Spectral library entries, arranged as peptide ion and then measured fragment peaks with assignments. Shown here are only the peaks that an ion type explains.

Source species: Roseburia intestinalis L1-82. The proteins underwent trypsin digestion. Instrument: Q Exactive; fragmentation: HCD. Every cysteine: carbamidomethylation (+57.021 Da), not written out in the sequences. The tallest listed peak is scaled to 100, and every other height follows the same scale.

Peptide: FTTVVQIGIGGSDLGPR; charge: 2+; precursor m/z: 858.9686
120.081 [21] imm. F, 173.128 [11] int. TV-CO, 175.119 [5] y1, 183.113 [4] int. TV-H2O, 201.123 [14] int. TV, 221.128 [6] a2, 228.134 [14] int. VQ, 229.118 [4] int. DL,
231.113 [12] b2-H2O, 249.123 [9] b2, 255.145 [5] y2-NH3, 284.160 [8] int. TTV-H2O, 302.171 [5] int. TTV, 312.167 [4] y3-NH3, 327.202 [6] int. VVQ, 329.194 [7] y3,
332.160 [44] b3-H2O, 350.170 [8] b3, 421.244 [7] a4, 431.229 [28] b4-H2O, 442.277 [39] y4, 449.239 [11] b4, 530.297 [7] b5-H2O, 548.307 [5] b5,
701.357 [12] y7, 758.378 [46] y8, 871.462 [16] y9, 928.484 [100] y10, 1041.568 [45] y11, 1151.618 [5] y12-H2O, 1152.604 [14] y12-NH3, 1169.628 [43] y12,
1268.696 [34] y13, 1367.765 [5] y14
Confidence: 0.99

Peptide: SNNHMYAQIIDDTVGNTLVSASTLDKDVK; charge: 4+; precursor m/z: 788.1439
229.118 [9] int. ID, 246.181 [28] y2, 255.108 [9] int. GNT-H2O, 273.119 [13] int. GNT, 314.098 [18] int. DDT-H2O, 332.109 [19] int. DDT, 425.188 [9] a4, 453.183 [17] b4,
473.695 [24] b8 2+, 489.303 [15] y4, 530.237 [15] b9 2+, 584.225 [26] b5, 604.330 [10] y5, 747.287 [24] b6, 774.417 [20] y15 2+, 818.322 [30] b7,
823.952 [8] y16 2+, 824.452 [9] y16 2+ isotope, 905.494 [17] y8, 931.993 [9] y18 2+, 946.383 [100] b8, 976.533 [15] y9, 980.994 [10] y19-NH3 2+, 989.502 [23] y19 2+,
1046.045 [10] y20 2+, 1059.467 [49] b9, 1063.563 [59] y10, 1162.633 [44] y11, 1275.716 [13] y12, 1376.763 [9] y13, 1547.829 [20] y15
Confidence: 0.99

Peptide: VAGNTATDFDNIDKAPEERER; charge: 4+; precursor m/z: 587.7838
171.113 [67] b2, 172.071 [27] int. GN, 173.092 [17] int. TA, 175.119 [29] y1, 198.087 [12] int. NT-H2O, 216.098 [15] int. NT, 217.082 [14] int. TD, 228.134 [20] b3,
243.108 [13] int. AGN, 255.108 [39] int. GNT-H2O, 273.119 [22] int. GNT, 295.156 [26] y4 2+, 344.156 [13] int. AGNT, 408.205 [16] y6 2+, 443.722 [20] y7 2+, 507.770 [85] y8 2+,
565.283 [47] y9 2+, 612.290 [24] y15 3+, 621.824 [21] y10 2+, 635.969 [16] y16 3+, 670.333 [12] y11-NH3 2+, 678.846 [66] y11 2+, 736.360 [41] y12 2+, 798.372 [12] y6-NH3,
809.894 [70] y13 2+, 815.398 [16] y6, 858.894 [12] y14-NH3 2+, 867.407 [63] y14 2+, 909.423 [17] y15-NH3 2+, 917.931 [100] y15 2+, 953.450 [47] y16 2+, 1003.975 [15] y17 2+,
1014.531 [15] y8
Confidence: 0.99